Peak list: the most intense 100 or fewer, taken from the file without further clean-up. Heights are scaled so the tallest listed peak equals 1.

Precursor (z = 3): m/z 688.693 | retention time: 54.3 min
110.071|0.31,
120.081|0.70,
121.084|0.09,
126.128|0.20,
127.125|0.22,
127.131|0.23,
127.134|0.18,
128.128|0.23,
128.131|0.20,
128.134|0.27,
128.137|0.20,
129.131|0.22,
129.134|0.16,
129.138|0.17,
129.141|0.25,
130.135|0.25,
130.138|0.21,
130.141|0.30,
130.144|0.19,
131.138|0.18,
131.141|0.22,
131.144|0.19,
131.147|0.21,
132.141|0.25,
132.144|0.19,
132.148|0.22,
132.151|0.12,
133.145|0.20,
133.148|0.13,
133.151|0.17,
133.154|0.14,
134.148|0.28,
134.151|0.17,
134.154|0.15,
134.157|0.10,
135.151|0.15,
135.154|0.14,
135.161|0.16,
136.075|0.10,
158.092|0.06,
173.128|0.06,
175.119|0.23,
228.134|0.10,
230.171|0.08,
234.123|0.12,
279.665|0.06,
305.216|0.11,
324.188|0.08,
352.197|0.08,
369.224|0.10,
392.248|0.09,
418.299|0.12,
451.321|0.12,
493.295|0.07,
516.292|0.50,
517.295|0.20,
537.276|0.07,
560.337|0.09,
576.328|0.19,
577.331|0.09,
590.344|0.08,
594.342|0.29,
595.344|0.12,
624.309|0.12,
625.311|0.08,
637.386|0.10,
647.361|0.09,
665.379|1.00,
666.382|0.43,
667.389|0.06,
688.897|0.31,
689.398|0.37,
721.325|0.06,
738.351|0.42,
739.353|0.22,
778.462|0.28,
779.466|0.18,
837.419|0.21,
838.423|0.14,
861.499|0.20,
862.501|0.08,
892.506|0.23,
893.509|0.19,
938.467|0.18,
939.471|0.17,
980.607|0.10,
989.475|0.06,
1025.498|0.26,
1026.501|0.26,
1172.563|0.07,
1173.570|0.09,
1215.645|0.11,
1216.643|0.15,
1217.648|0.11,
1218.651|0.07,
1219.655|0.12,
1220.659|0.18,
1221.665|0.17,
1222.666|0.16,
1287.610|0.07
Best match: [TMTpro]-STTAINFSTVNSSAGFR
Probability correct: 0.99
Elemental formula: C83[13C]7H143N23[15N]2O30
Cleavages seen: 13 of 16
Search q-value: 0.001
Source protein: Girdin (CCDC88A, Q3V6T2)
Position in protein: 1533-1549
Species: Homo sapiens
Termini: one end was not made by the enzyme
Annotated peaks: y(1) 175.119, y(5) 537.276, y(6) 624.309, y(7) 738.351, y(8) 837.419, y(9) 938.467, y(10) 1025.498, y(11) 1172.563, b(1) 392.248, b(2) 493.295, b(3) 594.342, b(4) 665.379, b(5) 778.462, b(6) 892.506, y(1)-NH3 158.092, y(7)-NH3 721.325, b(3)-H2O 576.328, b(4)-H2O 647.361, a(4) 637.386, int. IN 228.134, Imm-F 120.081, tag ion 305.216, reporter ion 126.128, reporter ion 127.125, reporter ion 127.131, reporter ion 127.134, reporter ion 128.128, reporter ion 128.131, reporter ion 128.134, reporter ion 128.137, reporter ion 129.131, reporter ion 129.134, reporter ion 129.138, reporter ion 129.141, reporter ion 130.135, reporter ion 130.138, reporter ion 130.141, reporter ion 130.144, reporter ion 131.138, reporter ion 131.141, reporter ion 131.144, reporter ion 131.147, reporter ion 132.141, reporter ion 132.144, reporter ion 132.148, reporter ion 132.151, reporter ion 133.145, reporter ion 133.148, reporter ion 133.151, reporter ion 133.154, reporter ion 134.148, reporter ion 134.151, reporter ion 134.154, reporter ion 134.157, reporter ion 135.151, reporter ion 135.154, reporter ion 135.161, Imm-F isotope 121.084, b(3)-H2O isotope 577.331, b(3) isotope 595.344, y(6) isotope 625.311, b(4) isotope 666.382, b(4) 2nd isotope 667.389, y(7) isotope 739.353, b(5) isotope 779.466, y(8) isotope 838.423, b(6) isotope 893.509, y(9) isotope 939.471, y(10) isotope 1026.501, y(11) isotope 1173.570

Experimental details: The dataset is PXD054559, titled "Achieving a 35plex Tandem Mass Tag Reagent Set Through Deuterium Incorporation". This sample is of Homo sapiens origin. Sample details: material: cells. The proteins had been digested by trypsin. Frag. method: HCD.